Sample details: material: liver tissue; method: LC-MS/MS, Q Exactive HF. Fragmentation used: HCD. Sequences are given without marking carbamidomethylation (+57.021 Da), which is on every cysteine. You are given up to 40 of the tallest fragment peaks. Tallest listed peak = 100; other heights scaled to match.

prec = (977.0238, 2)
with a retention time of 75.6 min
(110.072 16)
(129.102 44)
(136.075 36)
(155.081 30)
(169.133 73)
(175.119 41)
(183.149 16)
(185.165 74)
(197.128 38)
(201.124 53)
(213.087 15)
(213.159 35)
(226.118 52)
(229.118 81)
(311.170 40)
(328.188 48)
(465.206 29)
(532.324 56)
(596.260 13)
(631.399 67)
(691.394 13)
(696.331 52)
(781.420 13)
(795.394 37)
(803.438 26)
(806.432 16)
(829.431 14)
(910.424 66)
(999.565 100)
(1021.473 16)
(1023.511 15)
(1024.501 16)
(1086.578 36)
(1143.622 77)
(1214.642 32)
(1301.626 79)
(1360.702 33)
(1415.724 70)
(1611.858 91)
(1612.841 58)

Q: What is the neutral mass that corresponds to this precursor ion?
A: Using (m/z − 1.00728) × 2, the mass is 1952.033 Da.

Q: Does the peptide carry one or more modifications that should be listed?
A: No, there is none to report.

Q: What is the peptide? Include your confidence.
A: EVIPVNSAGSPVGDVPFIR [very high]

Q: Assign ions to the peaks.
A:
m/z 175.12: y1
m/z 532.32: y4
m/z 631.40: y5
m/z 803.44: y7
m/z 999.57: y9
m/z 1086.58: y10
m/z 1143.62: y11
m/z 1214.64: y12
m/z 1415.72: y14
m/z 1611.86: y16
m/z 806.43: y16++
m/z 229.12: b2
m/z 201.12: a2
m/z 169.13: int. PV-CO
m/z 185.17: int. VI-CO
m/z 197.13: int. PV
m/z 213.16: int. VI
m/z 311.17: int. PVN

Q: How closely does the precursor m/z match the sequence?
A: The computed m/z is 977.0256; the error is therefore -1.9 ppm.

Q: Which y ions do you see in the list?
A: y1, y4, y5, y7, y9, y10, y11, y12, y14 and y16.